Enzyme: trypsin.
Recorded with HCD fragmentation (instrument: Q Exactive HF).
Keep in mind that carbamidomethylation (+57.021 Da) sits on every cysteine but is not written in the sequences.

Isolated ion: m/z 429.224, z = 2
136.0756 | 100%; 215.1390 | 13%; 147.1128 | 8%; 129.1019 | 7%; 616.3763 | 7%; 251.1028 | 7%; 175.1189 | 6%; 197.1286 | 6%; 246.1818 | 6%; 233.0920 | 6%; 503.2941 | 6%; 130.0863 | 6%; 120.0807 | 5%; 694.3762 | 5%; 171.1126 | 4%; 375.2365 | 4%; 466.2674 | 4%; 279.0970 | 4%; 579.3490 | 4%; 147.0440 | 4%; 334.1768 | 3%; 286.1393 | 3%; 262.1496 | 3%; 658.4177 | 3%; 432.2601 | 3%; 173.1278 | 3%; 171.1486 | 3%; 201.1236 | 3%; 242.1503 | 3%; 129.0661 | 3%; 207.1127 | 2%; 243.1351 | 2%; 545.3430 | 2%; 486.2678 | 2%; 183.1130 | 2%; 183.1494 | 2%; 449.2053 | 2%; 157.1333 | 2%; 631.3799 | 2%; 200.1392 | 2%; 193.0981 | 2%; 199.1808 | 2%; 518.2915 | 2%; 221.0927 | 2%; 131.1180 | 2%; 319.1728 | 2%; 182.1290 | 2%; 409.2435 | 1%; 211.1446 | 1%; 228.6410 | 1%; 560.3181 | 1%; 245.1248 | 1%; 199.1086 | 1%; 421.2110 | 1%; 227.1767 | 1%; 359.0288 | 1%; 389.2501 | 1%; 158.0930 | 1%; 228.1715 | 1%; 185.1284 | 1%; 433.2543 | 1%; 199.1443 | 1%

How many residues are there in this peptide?
7 amino acid residues.

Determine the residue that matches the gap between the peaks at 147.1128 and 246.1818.
The separation is 99.0690, consistent with valine (V) at residue mass 99.0684.

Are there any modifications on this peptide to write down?
None to report.

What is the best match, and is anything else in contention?
1) YDLGYVK, 99%

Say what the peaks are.
147.1128 y1+
246.1818 y2+
409.2435 y3+
466.2674 y4+
579.3490 y5+
694.3762 y6+
279.0970 b2+
449.2053 b4+
129.1019 y1-H2O+
130.0863 y1-NH3+
228.1715 y2-H2O+
251.1028 a2+
421.2110 a4+
171.1126 int(LG)
193.0981 int(GY-CO)
221.0927 int(GY)
286.1393 int(DLG)
334.1768 int(LGY)
136.0756 imm. Y

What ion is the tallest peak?
What appears at m/z 136.0756 is imm. Y, namely the immonium ion of tyrosine.

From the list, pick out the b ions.
b2 and b4.

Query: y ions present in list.
y1, y2, y3, y4, y5 and y6.